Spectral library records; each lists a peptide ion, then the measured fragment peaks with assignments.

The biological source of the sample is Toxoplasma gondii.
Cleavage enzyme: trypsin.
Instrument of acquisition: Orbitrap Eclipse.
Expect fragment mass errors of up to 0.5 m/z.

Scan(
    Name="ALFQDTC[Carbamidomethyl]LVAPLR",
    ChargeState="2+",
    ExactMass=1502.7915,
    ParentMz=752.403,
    productMz=np.array([120.04, 129.02, 136.08, 157.13, 169.10, 175.12, 183.13, 185.14, 199.16, 211.08, 212.09, 229.20, 244.24, 298.20, 299.20, 325.24, 342.20, 358.08, 385.38, 456.25, 489.13, 555.31, 565.78, 582.30, 643.31, 651.35, 660.44, 668.42, 690.25, 707.30, 712.74, 715.35, 716.71, 726.42, 727.54, 731.84, 734.62, 735.43, 738.98, 747.23, 763.02, 812.44, 813.39, 822.51, 828.20, 870.22, 894.69, 895.71, 900.19, 903.12, 904.15, 913.58, 922.87, 925.65, 929.60, 930.73, 976.53, 1044.58, 1045.68, 1048.67, 1049.65, 1162.71, 1163.62, 1172.70]),
    RelativeIntensity=np.array([100, 33, 62, 52, 58, 69, 82, 54, 42, 39, 33, 39, 33, 51, 36, 64, 64, 38, 78, 86, 38, 56, 34, 37, 35, 34, 41, 36, 45, 34, 41, 37, 33, 38, 42, 38, 34, 45, 61, 42, 40, 40, 46, 35, 67, 50, 49, 73, 77, 73, 74, 37, 33, 37, 72, 39, 35, 69, 44, 50, 85, 51, 36, 48]),
    annotation=["imm(F)", "", "", "a2 or y1-H2O", "", "y1", "", "b2", "", "", "", "", "", "", "", "", "", "", "y3", "y4", "", "y5", "", "", "", "", "y11²⁺", "y6", "", "", "", "", "", "", "", "", "", "", "", "", "", "", "", "", "", "", "", "", "", "", "", "", "", "", "y8", "y8 iso1", "", "y9", "y9 iso1", "b9", "", "", "", "y10"]
)
Reliability: high, 99%

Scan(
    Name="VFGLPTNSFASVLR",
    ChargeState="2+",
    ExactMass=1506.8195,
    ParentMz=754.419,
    productMz=np.array([120.14, 129.10, 130.10, 136.04, 143.20, 169.13, 175.11, 185.21, 186.12, 187.13, 199.12, 201.18, 213.25, 219.13, 235.13, 247.18, 251.17, 267.17, 272.22, 288.26, 304.17, 314.27, 389.28, 414.16, 495.55, 546.48, 600.32, 666.32, 670.87, 679.45, 682.50, 690.40, 692.47, 698.07, 705.27, 710.81, 714.55, 719.69, 728.42, 729.22, 736.44, 745.77, 777.56, 779.62, 780.61, 781.97, 798.56, 807.39, 816.55, 842.62, 843.81, 876.34, 888.28, 893.66, 898.37, 927.51, 989.78, 990.70, 991.69, 994.57, 1091.72, 1092.71, 1105.72, 1261.82]),
    RelativeIntensity=np.array([22, 8, 8, 22, 7, 9, 11, 8, 10, 7, 9, 7, 7, 15, 21, 15, 7, 11, 8, 7, 63, 8, 17, 7, 18, 38, 7, 7, 7, 11, 7, 7, 7, 7, 12, 10, 7, 8, 9, 16, 10, 8, 7, 9, 9, 9, 9, 7, 7, 7, 8, 10, 7, 13, 7, 9, 9, 34, 12, 8, 100, 56, 10, 9]),
    annotation=["imm(F)", "", "", "", "", "", "y1", "", "", "", "", "", "", "a2", "", "b2", "", "", "", "y2", "b3", "", "a4", "", "", "y10²⁺", "", "", "", "", "", "", "y6", "", "y13²⁺", "", "", "", "", "b7", "", "p-H2O²⁺", "", "y7", "", "", "b8-H2O", "", "b8", "", "", "", "", "y8", "", "", "", "", "", "y9", "y10", "y10 iso1", "", "y12"]
)
Reliability: high, 99%

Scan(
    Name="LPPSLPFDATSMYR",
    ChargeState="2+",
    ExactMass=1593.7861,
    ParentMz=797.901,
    productMz=np.array([98.00, 120.09, 126.05, 136.07, 167.12, 175.10, 183.16, 184.16, 185.15, 211.16, 212.20, 280.22, 282.12, 298.19, 308.29, 360.20, 367.31, 377.22, 395.26, 396.19, 462.31, 480.36, 481.36, 490.36, 491.47, 508.40, 509.33, 544.54, 548.19, 556.45, 601.01, 610.45, 657.31, 687.56, 693.09, 728.44, 729.46, 733.14, 741.71, 742.48, 743.49, 754.57, 789.63, 844.43, 990.62, 991.60, 1022.64, 1053.94, 1069.54, 1070.58, 1087.63, 1088.60, 1089.59, 1090.62, 1200.70, 1201.63, 1287.77, 1288.78, 1289.78, 1366.83, 1367.73, 1384.82, 1385.79, 1386.78]),
    RelativeIntensity=np.array([2, 2, 4, 2, 3, 3, 22, 3, 4, 15, 2, 5, 3, 4, 2, 2, 6, 6, 13, 4, 2, 7, 3, 6, 2, 12, 4, 6, 2, 2, 3, 2, 2, 1, 8, 12, 5, 2, 100, 26, 3, 2, 2, 2, 3, 2, 2, 2, 2, 1, 59, 36, 13, 2, 4, 3, 7, 6, 2, 2, 2, 41, 34, 16]),
    annotation=["", "", "", "", "", "y1", "a2", "", "", "b2", "", "a3", "", "", "", "", "a4", "b4-H2O", "b4", "b4 iso1", "", "a5", "", "b5-H2O", "b5-H2O iso1", "b5", "b5 iso1", "y9²⁺", "", "y4", "y10²⁺", "", "", "", "y12²⁺", "y6", "y6 iso1", "", "y13²⁺", "", "", "", "", "", "y8", "y8 iso1", "", "", "", "", "y9", "y9 iso1", "", "", "y10", "y10 iso1", "y11", "y11 iso1", "", "", "", "y12", "y12 iso1", ""]
)
Reliability: high, 99%

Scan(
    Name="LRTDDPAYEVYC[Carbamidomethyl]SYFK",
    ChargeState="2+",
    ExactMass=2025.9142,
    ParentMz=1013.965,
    productMz=np.array([120.03, 128.96, 136.14, 147.13, 175.10, 199.15, 235.06, 258.24, 294.21, 299.14, 427.28, 458.42, 486.36, 531.41, 532.30, 543.00, 544.29, 548.36, 567.85, 576.42, 581.75, 585.18, 593.49, 601.36, 602.24, 647.36, 656.40, 661.85, 669.16, 681.87, 704.49, 707.72, 719.73, 753.20, 769.43, 783.17, 851.98, 904.38, 915.66, 932.52, 949.64, 950.43, 972.86, 974.77, 982.57, 1003.13, 1004.59, 1036.39, 1047.70, 1048.64, 1061.67, 1062.67, 1110.27, 1136.28, 1160.62, 1233.31, 1323.69, 1324.75, 1426.82, 1427.79, 1428.81, 1705.88, 1706.71, 1735.05]),
    RelativeIntensity=np.array([17, 13, 43, 13, 13, 16, 14, 16, 24, 13, 13, 14, 19, 29, 15, 14, 17, 19, 13, 19, 15, 17, 14, 100, 44, 18, 12, 12, 15, 16, 12, 12, 22, 21, 14, 19, 17, 12, 15, 15, 15, 13, 37, 12, 16, 18, 13, 13, 13, 14, 20, 23, 18, 13, 30, 23, 18, 18, 35, 28, 25, 13, 14, 13]),
    annotation=["imm(F)", "", "imm(Y)", "y1", "", "", "", "", "y2", "", "", "", "b4", "b9²⁺", "", "", "y4", "y8²⁺", "", "", "", "", "", "b5", "b5 iso1", "", "", "", "", "", "y5", "", "", "", "b7", "", "", "", "", "b8", "", "", "", "", "", "", "", "", "", "", "b9", "", "", "", "b10", "", "b11", "b11 iso1", "y11", "y11 iso1", "", "", "", ""]
)
Reliability: high, 99%